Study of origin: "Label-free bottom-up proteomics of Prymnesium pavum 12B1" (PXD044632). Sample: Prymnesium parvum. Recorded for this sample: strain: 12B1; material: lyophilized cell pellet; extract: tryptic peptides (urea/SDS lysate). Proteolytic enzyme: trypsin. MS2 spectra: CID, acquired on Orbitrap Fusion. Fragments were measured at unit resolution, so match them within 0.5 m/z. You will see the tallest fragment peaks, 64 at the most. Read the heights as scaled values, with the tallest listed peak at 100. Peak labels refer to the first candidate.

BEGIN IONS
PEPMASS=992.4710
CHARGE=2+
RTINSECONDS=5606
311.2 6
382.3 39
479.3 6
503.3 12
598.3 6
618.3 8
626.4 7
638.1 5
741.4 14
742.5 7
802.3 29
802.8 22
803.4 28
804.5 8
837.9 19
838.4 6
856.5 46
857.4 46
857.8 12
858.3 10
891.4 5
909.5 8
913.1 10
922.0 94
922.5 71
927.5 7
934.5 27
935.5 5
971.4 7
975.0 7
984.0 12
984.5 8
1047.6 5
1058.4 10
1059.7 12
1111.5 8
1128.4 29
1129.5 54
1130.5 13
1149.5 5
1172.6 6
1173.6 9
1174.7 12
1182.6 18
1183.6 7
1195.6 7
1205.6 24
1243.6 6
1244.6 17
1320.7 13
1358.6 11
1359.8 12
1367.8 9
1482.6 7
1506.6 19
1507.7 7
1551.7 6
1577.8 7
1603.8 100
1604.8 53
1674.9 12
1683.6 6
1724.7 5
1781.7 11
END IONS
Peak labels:
ion	m/z
b4	479.3
y5	503.3
a5	598.3
b5	626.4
b6	741.4
y9-H2O	838.4
y9	856.5
b8-NH3	909.5
y10	971.4
prec-NH3²⁺	984.5
y11	1058.4
b10-NH3	1111.5
b10	1128.4
y12	1172.6
y13	1243.6
y14	1358.6
b15-NH3	1551.7
Sequences that fit:
  YPFAFDANSDPQGASIVGK [good, 90%]
Modified residues: none; Theoretical neutral mass: 1982.9374 Da; Precursor mass error: -5.0 ppm; Bond coverage: 8 of 18; Protein match: isopentenyl-diphosphate Delta-isomerase (AB1Y20_009410, A0AB34K4N7); Protein positions: 627-645; Species: Prymnesium parvum; Neutral mass: 1982.927 Da